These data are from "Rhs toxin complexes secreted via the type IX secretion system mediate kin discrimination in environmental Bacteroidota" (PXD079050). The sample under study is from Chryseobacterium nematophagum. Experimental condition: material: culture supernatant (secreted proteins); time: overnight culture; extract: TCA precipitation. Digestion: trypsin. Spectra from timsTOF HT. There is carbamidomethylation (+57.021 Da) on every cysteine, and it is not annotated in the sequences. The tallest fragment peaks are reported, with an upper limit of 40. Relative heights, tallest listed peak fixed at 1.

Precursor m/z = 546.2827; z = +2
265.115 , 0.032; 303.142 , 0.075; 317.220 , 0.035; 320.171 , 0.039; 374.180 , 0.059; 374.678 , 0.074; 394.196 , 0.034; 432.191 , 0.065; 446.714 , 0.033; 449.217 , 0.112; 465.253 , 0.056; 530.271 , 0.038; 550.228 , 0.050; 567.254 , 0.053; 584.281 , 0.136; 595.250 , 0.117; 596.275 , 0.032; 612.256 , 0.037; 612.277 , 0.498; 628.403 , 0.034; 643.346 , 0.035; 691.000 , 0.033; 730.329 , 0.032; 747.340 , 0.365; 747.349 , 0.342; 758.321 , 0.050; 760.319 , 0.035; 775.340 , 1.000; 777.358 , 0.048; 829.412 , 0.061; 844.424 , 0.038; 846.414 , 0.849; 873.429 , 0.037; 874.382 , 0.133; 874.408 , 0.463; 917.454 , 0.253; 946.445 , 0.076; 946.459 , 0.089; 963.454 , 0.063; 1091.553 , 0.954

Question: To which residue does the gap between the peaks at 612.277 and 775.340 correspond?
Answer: Gap: 163.063 | Match: tyrosine (Y) | Residue mass: 163.063

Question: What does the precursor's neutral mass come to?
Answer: The value is 1090.551 Da, the product of (m/z − 1.00728) and 2.

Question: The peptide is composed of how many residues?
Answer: It contains 8 residues.

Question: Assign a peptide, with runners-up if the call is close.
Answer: YREYYVAK
Chance of being right: 0.99
Close rivals: none close

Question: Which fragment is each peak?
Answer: 303.142 b2-NH3+; 317.220 y3+; 320.171 b2+; 432.191 b3-NH3+; 449.217 b3+; 584.281 a4+; 595.250 b4-NH3+; 612.277 b4+; 643.346 y5+; 747.349 a5+; 775.340 b5+; 846.414 a6+; 874.408 b6+; 1091.553 prec+

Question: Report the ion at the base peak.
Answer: The m/z 775.340 peak is b5+, meaning the first 5 residues (YREYY), charge 1+.

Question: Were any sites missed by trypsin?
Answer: Yes: after R2 (1 in all).

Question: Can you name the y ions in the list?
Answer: y3 and y5.